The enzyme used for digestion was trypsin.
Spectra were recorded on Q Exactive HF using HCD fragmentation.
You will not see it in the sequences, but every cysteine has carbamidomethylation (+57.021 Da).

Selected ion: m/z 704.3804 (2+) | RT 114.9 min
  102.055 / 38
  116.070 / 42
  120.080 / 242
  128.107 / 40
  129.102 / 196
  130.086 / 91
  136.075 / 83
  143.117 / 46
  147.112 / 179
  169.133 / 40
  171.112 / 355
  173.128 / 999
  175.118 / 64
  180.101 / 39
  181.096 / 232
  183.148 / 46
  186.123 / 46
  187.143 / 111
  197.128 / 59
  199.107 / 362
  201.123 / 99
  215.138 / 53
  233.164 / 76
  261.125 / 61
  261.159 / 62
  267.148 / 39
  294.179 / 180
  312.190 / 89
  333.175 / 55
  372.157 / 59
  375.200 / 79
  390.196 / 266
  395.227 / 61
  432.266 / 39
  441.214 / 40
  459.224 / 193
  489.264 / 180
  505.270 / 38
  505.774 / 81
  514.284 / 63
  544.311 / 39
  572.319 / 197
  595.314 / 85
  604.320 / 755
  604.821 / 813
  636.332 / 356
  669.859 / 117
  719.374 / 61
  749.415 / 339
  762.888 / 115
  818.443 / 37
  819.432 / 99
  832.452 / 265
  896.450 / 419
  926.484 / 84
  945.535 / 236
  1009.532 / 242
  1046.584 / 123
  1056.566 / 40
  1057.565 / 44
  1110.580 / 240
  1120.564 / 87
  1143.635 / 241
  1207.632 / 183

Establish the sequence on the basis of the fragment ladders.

With m/z 704.3804 and charge 2+, the precursor has a neutral mass of 1406.746 Da.

y series, C-terminal end first, starting from the mass of water plus a proton (19.018):
y1 147.112: +128.094 = K
y ion 333.175: +186.063 = a gap, perhaps W, or A + D, or E + G
y ion 390.196: +57.021 = G
y ion 489.264: +99.068 = V
y ion 636.332: +147.068 = F
y ion 749.415: +113.083 = L/I
y ion 896.450: +147.035 = M(+15.99)
y ion 1009.532: +113.082 = L/I
y ion 1110.580: +101.048 = T
y ion 1207.632: +97.052 = P
Remainder from the last y ion to MH+: 200.12 = a gap, perhaps L/I + S, or T + V

From these steps alone: <gap 200.12>PTLM(ox)LFVG<gap 186.063>K. L stands for leucine or isoleucine, which have the same mass.

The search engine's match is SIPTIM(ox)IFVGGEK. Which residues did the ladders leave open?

200.12: SI, 200.116 by calculation
186.063: GE, 186.064 by calculation
Whole peptide: calculated 1406.748 Da, measured 1406.746.

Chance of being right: 0.99
Ion assignments: {"147.112": "y1", "333.175": "y3", "390.196": "y4", "489.264": "y5", "636.332": "y6", "749.415": "y7", "896.450": "y8", "1009.532": "y9", "505.270": "y9++", "1110.580": "y10", "1207.632": "y11", "604.320": "y11++", "201.123": "b2", "129.102": "y1-H2O", "130.086": "y1-NH3", "832.452": "y8-CH4SO", "945.535": "y9-CH4SO", "1046.584": "y10-CH4SO", "1143.635": "y11-CH4SO", "572.319": "y11-CH4SO++", "595.314": "y11-H2O++", "1057.565": "b10-H2O", "173.128": "a2", "171.112": "internal PT-CO", "181.096": "internal PT-H2O", "187.143": "internal TI-CO", "197.128": "internal TI-H2O", "199.107": "internal PT", "215.138": "internal TI", "233.164": "internal IF-CO", "261.125": "internal IM(ox)", "261.159": "internal IF", "294.179": "internal IPT-H2O", "312.190": "internal IPT", "459.224": "internal PTIM(ox)", "719.374": "internal PTIM(ox)IF", "102.055": "immonium E", "120.080": "immonium F", "604.821": "y11++ M+1"}